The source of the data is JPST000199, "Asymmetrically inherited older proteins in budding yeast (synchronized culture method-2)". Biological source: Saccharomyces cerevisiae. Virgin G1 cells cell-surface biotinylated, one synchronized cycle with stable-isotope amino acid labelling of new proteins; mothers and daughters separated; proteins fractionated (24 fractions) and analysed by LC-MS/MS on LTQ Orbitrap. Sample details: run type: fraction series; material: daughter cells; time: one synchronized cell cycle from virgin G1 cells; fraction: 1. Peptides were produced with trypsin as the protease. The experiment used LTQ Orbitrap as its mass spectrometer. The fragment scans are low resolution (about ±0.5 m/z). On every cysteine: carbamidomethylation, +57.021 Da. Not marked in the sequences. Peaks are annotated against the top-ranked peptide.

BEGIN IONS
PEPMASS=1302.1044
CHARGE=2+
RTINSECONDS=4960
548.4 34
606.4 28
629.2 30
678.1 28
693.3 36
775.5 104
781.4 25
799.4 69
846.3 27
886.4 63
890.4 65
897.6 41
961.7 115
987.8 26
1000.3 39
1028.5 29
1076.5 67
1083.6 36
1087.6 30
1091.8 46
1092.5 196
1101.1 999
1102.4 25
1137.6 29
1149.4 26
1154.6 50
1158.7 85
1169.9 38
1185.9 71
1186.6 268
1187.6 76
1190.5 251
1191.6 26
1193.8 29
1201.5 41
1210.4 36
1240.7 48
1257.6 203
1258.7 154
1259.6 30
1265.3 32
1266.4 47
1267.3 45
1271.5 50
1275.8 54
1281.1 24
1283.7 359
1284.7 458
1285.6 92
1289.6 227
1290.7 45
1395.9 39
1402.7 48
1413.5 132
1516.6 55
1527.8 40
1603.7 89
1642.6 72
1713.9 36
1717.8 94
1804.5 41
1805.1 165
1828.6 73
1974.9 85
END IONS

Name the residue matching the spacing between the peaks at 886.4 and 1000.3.
Peak-to-peak difference 113.9; matches asparagine (N), residue mass 114.0.

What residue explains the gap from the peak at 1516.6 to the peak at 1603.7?
The two peaks differ by 87.1; this matches serine (S), residue mass 87.0.

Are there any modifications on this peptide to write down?
None.

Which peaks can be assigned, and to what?
775.5: y7
890.4: y8
1076.5: y10
1190.5: y11
1289.6: y12
1402.7: y13
1516.6: y14
1603.7: y15
1717.8: y16
1974.9: y19
1101.1: y21²⁺
1158.7: y22²⁺
629.2: b6
799.4: b8
886.4: b9
1000.3: b10
1201.5: b12
1413.5: b14
1642.6: b16
1828.6: b18
1271.5: y12-H2O
1092.5: y21-H2O²⁺ or y21-NH3²⁺
1191.6: y11 13C
1290.7: y12 13C

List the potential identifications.
SEADPEGLSNSNIVNDADNINSISK (99%)